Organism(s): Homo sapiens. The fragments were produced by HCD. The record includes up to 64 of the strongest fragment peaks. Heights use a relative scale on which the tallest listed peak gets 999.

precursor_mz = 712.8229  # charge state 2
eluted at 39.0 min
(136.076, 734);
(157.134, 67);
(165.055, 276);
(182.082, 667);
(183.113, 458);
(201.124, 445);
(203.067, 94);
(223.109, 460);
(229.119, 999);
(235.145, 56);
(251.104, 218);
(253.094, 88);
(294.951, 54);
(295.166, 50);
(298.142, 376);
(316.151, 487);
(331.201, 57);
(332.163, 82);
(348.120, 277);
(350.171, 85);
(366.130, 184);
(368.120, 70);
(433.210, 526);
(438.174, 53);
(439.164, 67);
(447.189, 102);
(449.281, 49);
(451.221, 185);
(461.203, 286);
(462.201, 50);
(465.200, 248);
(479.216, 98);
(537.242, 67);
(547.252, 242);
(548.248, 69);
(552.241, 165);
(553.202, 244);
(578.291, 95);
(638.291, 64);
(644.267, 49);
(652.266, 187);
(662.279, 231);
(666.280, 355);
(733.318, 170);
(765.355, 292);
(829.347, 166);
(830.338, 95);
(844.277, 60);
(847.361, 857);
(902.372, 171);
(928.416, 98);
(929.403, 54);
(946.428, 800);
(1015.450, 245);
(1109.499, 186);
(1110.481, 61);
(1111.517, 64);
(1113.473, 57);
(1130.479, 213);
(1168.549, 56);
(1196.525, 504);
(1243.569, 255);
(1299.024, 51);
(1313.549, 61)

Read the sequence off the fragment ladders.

The precursor ion (m/z 712.8229, charge 2+) has a neutral mass of 1423.631 Da.

Reading from the C-terminal end, the y series starts at water plus a proton (19.018):
y1 182.082: +163.064 = Y
y2 295.166: +113.084 = L/I
y4 547.252: +252.086 = a gap that may be D + H (this step gives no order)
y5 662.279: +115.027 = D
y6 733.318: +71.039 = A
y7 847.361: +114.043 = N
y8 946.428: +99.067 = V
y9 1109.499: +163.071 = Y
y10 1196.525: +87.026 = S
Going from the last y ion to the whole peptide (MH+): 228.11 = a gap that may be D + L/I, or E + V (this step gives no order)

b-ion series, N-terminus onward, starting at 1.007 (a proton):
b2 229.119: +228.112 = a gap that may be D + L/I, or E + V, or M + P (this step gives no order)
b3 316.151: +87.032 = S
b4 479.216: +163.065 = Y
b ion 1015.450: +536.234 = an open gap
b ion 1130.479: +115.029 = D
b ion 1243.569: +113.090 = L/I
The last b ion falls 163.06 short of MH+ minus water, which corresponds to Y

The complement of y 547.252 lies 137.06 from b 1015.450: H

The steps fix [228.112 Da]SYVNADHDLY, where a mass stands for residues that they leave open. Any L could be I.

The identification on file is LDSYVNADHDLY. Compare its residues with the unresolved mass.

LD accounts for the 228.112 gap (calc. 228.111).
Peptide mass: 1423.626 Da (calculated).

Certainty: 99%
Annotated peaks: 182.082 (y1) | 295.166 (y2) | 547.252 (y4) | 662.279 (y5) | 733.318 (y6) | 847.361 (y7) | 946.428 (y8) | 1109.499 (y9) | 1196.525 (y10) | 229.119 (b2) | 316.151 (b3) | 479.216 (b4) | 1015.450 (b9) | 1130.479 (b10) | 1243.569 (b11) | 644.267 (y5-H2O) | 829.347 (y7-H2O) | 830.338 (y7-NH3) | 928.416 (y8-H2O) | 929.403 (y8-NH3) | 298.142 (b3-H2O) | 461.203 (b4-H2O) | 201.124 (a2) | 451.221 (a4) | 203.067 (int DS) | 223.109 (int SY-CO) | 251.104 (int SY) | 253.094 (int DH) | 332.163 (int SYV-H2O) | 348.120 (int DSY-H2O) | 350.171 (int SYV) | 366.130 (int DSY) | 368.120 (int DHD) | 438.174 (int NADH) | 465.200 (int DSYV) | 136.076 (imm(Y))